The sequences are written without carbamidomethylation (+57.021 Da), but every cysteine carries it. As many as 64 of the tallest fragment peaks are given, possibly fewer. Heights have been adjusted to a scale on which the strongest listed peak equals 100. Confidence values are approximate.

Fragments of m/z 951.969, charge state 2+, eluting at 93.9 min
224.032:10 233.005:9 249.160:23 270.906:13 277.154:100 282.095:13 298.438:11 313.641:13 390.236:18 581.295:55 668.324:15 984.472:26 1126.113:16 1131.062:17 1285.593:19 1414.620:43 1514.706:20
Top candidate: YLIVESDVNTTSPSYSK
Estimated confidence: fairly high
Mods: none | Monoisotopic mass: 1901.9258 Da | Explained intensity: 71% | Bonds covered: 7 of 16 | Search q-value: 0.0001 | Taxon: Bdellovibrio bacteriovorus | Observed mass: 1901.923 Da | Residues whose order the peaks leave open: Y1-L2, S6-V8, N9-T11, P13-K17
Labelled peaks: 249.160 is a2, 277.154 is b2, 390.236 is b3, 581.295 is y5, 668.324 is y6, 984.472 is y9, 1285.593 is y12, 1414.620 is y13

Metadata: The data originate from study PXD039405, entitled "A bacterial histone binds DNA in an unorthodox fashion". Conditions of this sample: organism: Bdellovibrio bacteriovorus; material: cells; extract: whole cell extract; method: Q Exactive, HCD, 120 min gradient. Digestion of the proteins employed trypsin. The technique used to fragment the peptides was HCD.